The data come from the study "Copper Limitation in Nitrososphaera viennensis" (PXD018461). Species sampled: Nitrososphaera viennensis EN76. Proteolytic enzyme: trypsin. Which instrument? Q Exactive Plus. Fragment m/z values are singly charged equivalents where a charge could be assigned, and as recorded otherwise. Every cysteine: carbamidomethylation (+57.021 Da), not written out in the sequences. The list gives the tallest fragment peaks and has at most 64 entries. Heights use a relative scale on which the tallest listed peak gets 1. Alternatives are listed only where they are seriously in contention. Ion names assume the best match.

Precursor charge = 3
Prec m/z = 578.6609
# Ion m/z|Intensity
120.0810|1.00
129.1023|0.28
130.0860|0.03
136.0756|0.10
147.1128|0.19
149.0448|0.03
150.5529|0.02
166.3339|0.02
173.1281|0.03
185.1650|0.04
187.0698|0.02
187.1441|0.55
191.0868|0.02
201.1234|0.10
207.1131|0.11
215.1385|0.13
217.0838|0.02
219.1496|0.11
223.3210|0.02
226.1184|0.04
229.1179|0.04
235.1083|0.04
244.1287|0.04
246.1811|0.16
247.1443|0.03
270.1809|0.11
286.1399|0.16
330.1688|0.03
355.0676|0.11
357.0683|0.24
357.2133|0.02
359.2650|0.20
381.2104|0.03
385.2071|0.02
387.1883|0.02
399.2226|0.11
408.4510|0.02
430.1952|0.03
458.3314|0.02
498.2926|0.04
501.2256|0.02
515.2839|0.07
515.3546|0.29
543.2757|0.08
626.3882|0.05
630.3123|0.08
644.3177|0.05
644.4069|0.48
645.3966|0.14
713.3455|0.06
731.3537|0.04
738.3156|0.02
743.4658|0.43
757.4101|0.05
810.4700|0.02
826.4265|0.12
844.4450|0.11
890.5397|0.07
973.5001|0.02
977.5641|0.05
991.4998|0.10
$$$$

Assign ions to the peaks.
147.1128 [y1]; 246.1811 [y2]; 359.2650 [y3]; 458.3314 [y4]; 515.3546 [y5]; 644.4069 [y6]; 743.4658 [y7]; 890.5397 [y8]; 977.5641 [y9]; 215.1385 [b2]; 330.1688 [b3]; 515.2839 [b5]; 644.3177 [b6]; 757.4101 [b7]; 844.4450 [b8]; 991.4998 [b9]; 129.1023 [y1-H2O]; 130.0860 [y1-NH3]; 626.3882 [y6-H2O]; 826.4265 [b8-H2O]; 973.5001 [b9-H2O]; 630.3123 [b12-NH3++]; 187.1441 [a2]; 173.1281 [int(IS-CO)]; 187.0698 [int(GE)]; 201.1234 [int(IS)]; 207.1131 [int(SF-CO)]; 219.1496 [int(FV-CO)]; 229.1179 [int(ID)]; 235.1083 [int(SF)]; 244.1287 [int(DK)]; 247.1443 [int(FV)]; 270.1809 [int(GVL)]; 286.1399 [int(VEG)]; 357.2133 [int(IDK)]; 385.2071 [int(VEGV)]; 387.1883 [int(GEIS)]; 399.2226 [int(EGVL)]; 430.1952 [int(DKGE)]; 120.0810 [imm(F)]

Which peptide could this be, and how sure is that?
1) TIDKGEISFVEGVLVK (high, 99%)

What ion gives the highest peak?
At m/z 120.0810 the ion is imm(F), which denotes the immonium ion of phenylalanine.